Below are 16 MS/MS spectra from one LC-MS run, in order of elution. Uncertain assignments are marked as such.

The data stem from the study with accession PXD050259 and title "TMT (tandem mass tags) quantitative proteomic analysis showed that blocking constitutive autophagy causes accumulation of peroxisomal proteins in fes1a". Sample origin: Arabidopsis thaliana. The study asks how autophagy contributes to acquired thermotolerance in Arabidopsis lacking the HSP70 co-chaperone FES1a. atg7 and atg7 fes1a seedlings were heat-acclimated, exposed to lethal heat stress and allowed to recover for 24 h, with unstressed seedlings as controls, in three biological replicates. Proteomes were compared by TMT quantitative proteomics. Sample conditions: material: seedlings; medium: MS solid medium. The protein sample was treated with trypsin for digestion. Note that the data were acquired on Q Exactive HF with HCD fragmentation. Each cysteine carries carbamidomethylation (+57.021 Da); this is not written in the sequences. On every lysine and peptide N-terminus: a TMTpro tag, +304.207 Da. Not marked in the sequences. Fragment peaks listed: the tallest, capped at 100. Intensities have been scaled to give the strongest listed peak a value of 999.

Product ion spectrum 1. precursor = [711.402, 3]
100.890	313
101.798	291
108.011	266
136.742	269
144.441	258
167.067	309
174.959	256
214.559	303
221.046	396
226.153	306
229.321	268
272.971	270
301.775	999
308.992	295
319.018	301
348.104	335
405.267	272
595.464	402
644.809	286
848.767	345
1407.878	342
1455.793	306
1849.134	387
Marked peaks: none made
Best match: no confident match

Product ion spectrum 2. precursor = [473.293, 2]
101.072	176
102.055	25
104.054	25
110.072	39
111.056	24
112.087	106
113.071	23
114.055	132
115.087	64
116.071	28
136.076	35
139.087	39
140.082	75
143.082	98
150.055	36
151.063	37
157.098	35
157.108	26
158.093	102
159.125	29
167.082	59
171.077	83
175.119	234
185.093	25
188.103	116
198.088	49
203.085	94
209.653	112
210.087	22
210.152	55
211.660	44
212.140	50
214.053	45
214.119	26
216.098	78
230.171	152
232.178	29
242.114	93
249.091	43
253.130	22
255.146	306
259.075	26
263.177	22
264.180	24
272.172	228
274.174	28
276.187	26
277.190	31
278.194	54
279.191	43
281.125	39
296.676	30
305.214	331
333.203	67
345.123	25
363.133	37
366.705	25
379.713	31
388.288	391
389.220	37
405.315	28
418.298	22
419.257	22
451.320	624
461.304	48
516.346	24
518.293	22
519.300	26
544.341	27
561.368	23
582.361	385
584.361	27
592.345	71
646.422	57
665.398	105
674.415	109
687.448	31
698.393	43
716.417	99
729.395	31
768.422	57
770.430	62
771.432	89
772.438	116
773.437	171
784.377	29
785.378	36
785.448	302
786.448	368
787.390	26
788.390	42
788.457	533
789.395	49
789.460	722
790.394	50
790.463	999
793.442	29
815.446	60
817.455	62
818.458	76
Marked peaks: none made
Best match: unidentified

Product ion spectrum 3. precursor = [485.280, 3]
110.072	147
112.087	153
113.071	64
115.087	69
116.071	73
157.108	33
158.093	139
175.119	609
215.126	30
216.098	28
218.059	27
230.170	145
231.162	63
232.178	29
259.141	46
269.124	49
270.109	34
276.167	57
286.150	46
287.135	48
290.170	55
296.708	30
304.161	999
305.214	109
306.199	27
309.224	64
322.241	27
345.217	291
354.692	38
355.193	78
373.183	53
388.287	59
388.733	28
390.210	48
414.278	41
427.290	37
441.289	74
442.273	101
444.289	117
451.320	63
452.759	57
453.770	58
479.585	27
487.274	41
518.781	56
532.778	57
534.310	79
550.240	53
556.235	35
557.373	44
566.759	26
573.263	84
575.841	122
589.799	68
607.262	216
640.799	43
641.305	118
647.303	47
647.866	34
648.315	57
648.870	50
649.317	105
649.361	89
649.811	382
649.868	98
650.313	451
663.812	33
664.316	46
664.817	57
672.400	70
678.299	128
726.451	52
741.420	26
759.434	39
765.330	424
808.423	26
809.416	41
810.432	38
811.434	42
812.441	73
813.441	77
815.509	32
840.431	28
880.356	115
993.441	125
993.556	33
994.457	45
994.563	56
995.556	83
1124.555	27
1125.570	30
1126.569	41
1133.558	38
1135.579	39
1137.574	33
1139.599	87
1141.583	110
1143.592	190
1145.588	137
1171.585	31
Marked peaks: none made
Best match: no reliable match
Seems to contain ions of: RLDSAGCNTR, 3+, precursor 485.26. Ions: y1 175.119, y2 276.167, y3 390.210, y4 550.240, y5 607.262, y6 678.299, y7 765.330, y8 880.356, y9 993.441

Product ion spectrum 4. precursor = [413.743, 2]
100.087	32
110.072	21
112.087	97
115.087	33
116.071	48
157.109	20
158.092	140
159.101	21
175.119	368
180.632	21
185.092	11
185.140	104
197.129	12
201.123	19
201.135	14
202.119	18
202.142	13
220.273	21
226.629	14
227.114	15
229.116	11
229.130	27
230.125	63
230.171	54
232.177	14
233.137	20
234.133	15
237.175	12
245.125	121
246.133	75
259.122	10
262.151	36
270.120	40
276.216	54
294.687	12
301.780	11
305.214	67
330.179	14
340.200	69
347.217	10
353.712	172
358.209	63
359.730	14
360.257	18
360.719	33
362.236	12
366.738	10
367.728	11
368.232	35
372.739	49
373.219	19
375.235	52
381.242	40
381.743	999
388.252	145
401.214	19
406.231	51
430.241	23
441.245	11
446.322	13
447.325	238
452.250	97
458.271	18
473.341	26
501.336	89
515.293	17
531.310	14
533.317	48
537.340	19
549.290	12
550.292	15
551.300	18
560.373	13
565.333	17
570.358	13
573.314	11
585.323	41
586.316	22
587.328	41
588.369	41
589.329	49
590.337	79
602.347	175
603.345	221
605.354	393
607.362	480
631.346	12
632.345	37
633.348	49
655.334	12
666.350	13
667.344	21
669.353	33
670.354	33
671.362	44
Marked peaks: none made
Best match: no confident match

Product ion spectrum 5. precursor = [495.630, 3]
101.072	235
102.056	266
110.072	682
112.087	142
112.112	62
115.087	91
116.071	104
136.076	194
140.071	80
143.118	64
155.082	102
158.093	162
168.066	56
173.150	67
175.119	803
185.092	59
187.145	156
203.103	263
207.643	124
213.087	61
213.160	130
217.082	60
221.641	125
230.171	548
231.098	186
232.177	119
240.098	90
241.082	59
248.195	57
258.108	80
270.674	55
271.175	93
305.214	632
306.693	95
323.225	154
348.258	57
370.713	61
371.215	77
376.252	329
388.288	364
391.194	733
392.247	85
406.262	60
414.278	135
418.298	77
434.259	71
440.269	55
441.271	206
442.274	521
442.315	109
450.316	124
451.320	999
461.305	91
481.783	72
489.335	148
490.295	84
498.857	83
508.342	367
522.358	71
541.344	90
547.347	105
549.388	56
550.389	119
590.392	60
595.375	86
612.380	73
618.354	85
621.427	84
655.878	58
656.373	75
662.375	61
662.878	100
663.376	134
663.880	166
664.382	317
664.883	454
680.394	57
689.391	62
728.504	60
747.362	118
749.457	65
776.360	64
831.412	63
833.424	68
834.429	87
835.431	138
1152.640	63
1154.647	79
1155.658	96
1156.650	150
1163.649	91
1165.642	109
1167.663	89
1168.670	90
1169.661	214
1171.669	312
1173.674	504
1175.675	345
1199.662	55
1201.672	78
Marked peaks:
imm(E)	102.056
imm(H)	110.072
imm(R-NH3)	112.087
y1-NH3	158.093
y1	175.119
b1 2+	221.641
b2 2+	271.175
cleaved tag	305.214
b4 2+	371.215
a1	414.278
b1	442.274
b2	541.344
Best match: HVEALRRGSR
Est. probability: 0.50

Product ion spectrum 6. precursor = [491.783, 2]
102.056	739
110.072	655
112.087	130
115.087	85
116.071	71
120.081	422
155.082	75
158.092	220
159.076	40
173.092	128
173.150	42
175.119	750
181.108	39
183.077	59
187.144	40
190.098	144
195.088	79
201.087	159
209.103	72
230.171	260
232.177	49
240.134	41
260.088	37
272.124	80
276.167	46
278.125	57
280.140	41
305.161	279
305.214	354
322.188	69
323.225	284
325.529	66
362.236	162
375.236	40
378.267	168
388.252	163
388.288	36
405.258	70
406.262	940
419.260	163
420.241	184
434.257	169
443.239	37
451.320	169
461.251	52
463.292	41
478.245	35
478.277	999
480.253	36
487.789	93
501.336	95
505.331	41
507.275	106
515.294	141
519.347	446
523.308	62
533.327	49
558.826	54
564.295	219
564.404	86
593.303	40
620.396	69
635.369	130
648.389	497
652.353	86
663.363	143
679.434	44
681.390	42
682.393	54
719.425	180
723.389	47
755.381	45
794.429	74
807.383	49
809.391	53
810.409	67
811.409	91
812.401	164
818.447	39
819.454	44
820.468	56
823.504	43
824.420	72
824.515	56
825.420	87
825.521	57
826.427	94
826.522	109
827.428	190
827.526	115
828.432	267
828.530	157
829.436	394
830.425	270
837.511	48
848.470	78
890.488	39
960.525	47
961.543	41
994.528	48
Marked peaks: none made
Best match: unidentified

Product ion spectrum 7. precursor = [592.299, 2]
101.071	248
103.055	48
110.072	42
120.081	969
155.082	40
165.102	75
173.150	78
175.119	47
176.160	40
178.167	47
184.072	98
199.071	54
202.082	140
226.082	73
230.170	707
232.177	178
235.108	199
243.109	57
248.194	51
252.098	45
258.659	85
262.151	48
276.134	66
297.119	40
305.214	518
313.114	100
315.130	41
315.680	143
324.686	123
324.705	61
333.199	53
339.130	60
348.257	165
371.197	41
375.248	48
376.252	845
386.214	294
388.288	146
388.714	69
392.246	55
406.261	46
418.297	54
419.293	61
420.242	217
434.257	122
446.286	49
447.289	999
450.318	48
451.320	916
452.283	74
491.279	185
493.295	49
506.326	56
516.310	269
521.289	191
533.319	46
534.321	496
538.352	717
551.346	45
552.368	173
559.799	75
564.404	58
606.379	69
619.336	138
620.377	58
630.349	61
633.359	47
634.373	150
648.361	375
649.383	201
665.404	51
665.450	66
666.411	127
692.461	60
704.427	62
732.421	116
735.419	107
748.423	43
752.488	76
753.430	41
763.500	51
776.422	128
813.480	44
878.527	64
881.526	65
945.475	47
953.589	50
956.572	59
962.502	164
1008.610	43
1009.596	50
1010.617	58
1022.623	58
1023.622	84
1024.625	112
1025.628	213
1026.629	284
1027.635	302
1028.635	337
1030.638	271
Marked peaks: none made
Best match: unknown
Seems to contain ions of: AASNQADFQSK, 3+, precursor 592.32. Ions: b2 447.289, y1 451.320, b3 534.321, y2 538.352, b4 648.361, y3 666.411, b5 776.422, y4 813.480

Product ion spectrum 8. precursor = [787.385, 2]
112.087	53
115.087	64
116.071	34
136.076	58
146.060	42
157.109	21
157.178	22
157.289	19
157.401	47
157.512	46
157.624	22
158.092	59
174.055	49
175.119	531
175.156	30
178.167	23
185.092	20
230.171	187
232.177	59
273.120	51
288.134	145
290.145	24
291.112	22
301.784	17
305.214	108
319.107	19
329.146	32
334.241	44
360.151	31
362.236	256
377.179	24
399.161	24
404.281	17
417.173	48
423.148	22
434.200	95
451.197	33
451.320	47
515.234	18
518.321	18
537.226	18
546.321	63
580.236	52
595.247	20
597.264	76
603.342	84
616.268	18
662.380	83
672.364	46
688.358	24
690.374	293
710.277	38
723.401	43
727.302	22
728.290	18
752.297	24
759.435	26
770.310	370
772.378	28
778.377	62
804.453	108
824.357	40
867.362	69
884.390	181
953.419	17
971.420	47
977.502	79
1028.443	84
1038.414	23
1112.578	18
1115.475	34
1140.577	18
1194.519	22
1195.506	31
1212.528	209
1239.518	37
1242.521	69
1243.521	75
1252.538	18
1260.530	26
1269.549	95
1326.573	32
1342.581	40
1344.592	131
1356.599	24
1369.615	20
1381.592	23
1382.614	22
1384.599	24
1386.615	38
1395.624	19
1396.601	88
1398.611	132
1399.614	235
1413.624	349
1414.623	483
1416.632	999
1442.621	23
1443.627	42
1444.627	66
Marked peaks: none made
Best match: unknown

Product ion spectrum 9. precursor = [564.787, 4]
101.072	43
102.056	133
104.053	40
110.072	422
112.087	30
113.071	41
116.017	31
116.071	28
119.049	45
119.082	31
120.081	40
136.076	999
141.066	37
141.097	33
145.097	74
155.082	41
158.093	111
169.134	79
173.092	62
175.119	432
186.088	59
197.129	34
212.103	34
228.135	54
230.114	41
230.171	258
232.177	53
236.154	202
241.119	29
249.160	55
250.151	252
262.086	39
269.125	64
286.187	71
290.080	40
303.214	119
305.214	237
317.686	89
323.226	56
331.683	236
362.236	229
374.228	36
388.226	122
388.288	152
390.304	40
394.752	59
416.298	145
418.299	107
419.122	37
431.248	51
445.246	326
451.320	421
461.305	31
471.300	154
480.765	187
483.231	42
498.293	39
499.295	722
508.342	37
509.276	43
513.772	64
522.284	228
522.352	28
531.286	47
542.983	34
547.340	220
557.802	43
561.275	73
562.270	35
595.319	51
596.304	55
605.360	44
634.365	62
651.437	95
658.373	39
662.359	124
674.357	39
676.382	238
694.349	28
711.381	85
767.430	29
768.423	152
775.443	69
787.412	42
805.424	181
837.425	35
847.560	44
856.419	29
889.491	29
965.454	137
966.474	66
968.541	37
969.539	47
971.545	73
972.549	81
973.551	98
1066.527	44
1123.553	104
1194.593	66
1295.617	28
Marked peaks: none made
Best match: no peptide assigned

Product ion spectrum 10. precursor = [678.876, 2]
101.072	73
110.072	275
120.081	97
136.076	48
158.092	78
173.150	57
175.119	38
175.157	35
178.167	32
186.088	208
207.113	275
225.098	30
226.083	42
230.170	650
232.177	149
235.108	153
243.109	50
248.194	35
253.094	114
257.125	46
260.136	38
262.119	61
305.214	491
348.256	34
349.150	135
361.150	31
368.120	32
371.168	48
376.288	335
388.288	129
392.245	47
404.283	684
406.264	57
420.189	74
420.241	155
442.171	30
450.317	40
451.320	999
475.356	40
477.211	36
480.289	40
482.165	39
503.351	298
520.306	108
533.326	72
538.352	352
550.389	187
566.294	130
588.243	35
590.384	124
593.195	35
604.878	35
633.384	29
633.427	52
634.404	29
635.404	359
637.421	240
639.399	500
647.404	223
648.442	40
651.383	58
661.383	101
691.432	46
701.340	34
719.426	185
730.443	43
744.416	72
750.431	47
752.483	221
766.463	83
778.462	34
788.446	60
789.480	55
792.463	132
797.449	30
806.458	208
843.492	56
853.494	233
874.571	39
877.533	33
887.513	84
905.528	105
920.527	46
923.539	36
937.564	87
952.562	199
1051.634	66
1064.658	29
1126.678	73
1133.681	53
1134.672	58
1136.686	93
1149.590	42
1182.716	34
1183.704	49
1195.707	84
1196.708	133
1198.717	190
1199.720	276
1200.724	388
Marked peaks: none made
Best match: unassigned

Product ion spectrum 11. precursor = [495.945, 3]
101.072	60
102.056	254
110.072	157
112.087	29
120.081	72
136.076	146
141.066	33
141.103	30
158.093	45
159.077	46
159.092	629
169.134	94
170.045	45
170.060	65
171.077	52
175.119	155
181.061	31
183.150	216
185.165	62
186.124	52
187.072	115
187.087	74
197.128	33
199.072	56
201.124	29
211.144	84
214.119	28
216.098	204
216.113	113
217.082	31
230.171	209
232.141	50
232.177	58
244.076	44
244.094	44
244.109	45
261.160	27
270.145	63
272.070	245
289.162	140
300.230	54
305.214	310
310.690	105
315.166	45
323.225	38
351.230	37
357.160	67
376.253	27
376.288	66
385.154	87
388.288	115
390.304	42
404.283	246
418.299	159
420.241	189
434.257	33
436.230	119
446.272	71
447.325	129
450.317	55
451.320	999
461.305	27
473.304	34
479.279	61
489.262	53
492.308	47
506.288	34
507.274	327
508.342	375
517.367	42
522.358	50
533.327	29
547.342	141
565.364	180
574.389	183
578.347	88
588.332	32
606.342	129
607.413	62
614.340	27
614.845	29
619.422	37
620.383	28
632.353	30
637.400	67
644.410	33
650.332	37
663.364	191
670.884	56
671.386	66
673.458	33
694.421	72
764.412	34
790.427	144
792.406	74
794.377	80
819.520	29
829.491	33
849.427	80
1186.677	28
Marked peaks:
imm(E)	102.056
imm(W)	159.092
GEG internal	244.094
cleaved tag	305.214
y2-NH3 2+	310.690
b1	420.241
y1	451.320
a2	479.279
b2-H2O	489.262
b2	507.274
a3	578.347
b3-H2O	588.332
b3	606.342
y2	637.400
b4	663.364
y3	694.421
a5	764.412
b5	792.406
b6	849.427
Best match: DSVGEGWK
Est. probability: 0.98

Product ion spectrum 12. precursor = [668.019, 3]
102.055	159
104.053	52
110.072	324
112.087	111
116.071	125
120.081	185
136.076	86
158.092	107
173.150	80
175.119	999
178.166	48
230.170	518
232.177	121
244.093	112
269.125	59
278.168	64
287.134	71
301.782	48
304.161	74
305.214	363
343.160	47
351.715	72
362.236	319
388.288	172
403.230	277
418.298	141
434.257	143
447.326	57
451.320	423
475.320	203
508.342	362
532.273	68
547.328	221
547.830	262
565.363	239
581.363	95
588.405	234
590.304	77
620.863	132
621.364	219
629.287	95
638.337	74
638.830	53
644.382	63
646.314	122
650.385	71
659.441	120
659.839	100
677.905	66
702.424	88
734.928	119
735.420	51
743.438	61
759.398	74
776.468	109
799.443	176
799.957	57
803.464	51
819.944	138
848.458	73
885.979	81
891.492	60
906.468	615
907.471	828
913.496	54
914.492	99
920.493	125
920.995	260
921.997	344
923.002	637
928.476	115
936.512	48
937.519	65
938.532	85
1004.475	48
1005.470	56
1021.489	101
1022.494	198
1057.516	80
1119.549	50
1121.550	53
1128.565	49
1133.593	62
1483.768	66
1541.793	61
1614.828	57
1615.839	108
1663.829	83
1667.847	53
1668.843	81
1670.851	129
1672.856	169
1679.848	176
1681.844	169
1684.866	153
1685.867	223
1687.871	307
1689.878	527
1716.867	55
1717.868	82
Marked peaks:
imm(E)	102.055
imm(M)	104.053
imm(H)	110.072
imm(Y)	136.076
cleaved tag	305.214
y3 2+	351.715
b1	418.298
y1	451.320
y2	565.363
b2	581.363
b3-H2O	650.385
y3	702.424
b4	799.443
y4	803.464
b5	928.476
b6	1057.516
b7	1128.565
Best match: LYSMEEAATHNK
Est. probability: 0.90

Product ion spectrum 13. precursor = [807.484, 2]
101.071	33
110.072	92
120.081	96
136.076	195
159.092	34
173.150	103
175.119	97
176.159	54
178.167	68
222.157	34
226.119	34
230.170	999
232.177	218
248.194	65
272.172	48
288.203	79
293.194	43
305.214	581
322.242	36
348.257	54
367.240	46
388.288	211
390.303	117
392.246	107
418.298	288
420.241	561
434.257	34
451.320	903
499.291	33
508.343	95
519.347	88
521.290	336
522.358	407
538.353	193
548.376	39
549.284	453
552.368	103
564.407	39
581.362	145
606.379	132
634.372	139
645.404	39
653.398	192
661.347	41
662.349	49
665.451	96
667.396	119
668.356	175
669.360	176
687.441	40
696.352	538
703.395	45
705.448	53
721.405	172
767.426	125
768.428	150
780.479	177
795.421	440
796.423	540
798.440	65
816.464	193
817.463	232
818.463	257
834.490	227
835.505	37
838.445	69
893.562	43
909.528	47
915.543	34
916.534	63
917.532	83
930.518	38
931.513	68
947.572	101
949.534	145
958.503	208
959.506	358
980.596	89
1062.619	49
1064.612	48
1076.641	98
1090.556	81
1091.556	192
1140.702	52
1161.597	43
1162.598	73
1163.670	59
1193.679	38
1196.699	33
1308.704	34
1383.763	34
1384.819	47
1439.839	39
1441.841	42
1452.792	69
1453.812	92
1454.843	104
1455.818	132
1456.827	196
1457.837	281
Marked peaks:
cleaved tag	305.214
b1	392.246
y1	451.320
b2	521.290
y2	538.353
a3	606.379
b3	634.372
y3	667.396
b4-H2O	703.395
b4	721.405
y4	780.479
b5	834.490
y5	893.562
b6	947.572
y6	980.596
Best match: SEISLLESK
Est. probability: 0.98
Probably mixed in: DEFVYMAK, 2+, precursor 805.94. Ions: y2 522.358, b2 549.284, y3 653.398, b3 696.352, b4 795.421, y4 816.464

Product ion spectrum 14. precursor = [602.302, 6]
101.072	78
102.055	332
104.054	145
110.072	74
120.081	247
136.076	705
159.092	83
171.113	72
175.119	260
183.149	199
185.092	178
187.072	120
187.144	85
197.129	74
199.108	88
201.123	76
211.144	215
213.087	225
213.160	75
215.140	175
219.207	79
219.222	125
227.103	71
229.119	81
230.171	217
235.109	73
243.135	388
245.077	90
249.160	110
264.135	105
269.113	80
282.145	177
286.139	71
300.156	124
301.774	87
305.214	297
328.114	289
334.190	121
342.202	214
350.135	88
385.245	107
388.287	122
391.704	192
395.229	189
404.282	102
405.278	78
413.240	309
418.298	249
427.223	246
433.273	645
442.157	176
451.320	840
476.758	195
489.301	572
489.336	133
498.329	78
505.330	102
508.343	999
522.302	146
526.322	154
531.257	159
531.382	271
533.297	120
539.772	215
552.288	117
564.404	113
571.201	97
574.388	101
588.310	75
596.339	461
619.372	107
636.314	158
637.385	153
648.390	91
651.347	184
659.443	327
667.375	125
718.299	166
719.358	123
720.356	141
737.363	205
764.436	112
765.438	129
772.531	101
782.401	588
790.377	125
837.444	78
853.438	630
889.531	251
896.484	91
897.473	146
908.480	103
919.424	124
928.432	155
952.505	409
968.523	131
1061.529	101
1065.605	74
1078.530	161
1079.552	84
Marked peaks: none made
Best match: no reliable match
Seems to contain ions of: QYADAVIEVLPTTLIPDDNEGK, 5+, precursor 602.73. Ions: y1 451.320, y2 508.343, b2 596.339, y3 637.385, b3 667.375, b4 782.401, b5 853.438, b6 952.505, y7 1078.530

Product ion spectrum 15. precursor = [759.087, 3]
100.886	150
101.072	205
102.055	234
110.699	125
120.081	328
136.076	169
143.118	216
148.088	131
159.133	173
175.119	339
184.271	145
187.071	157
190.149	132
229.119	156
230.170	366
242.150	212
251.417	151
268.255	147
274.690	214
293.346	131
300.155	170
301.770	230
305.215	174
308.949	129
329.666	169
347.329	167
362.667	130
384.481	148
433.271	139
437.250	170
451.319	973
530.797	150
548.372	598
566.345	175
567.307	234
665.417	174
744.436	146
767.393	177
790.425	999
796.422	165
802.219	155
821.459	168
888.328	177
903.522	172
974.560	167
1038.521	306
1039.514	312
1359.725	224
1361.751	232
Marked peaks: none made
Best match: unassigned

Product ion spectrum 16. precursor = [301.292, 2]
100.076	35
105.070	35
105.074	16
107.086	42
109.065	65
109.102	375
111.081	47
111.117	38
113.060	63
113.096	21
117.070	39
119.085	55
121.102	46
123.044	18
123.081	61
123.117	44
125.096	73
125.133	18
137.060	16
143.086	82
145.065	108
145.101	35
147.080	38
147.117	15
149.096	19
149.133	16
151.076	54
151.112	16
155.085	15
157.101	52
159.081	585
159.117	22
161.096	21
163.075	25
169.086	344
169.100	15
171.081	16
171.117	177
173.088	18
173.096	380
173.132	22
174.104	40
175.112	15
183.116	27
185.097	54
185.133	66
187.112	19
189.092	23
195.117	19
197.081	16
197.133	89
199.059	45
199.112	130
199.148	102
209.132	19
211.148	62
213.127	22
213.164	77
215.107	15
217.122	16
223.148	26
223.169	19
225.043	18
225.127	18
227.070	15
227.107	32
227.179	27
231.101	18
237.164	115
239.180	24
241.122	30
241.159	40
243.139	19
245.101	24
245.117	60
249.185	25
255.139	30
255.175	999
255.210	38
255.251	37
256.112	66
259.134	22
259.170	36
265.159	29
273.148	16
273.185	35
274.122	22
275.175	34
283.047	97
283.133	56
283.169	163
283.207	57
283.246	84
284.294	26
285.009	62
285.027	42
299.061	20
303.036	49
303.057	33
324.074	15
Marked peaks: none made
Best match: no reliable match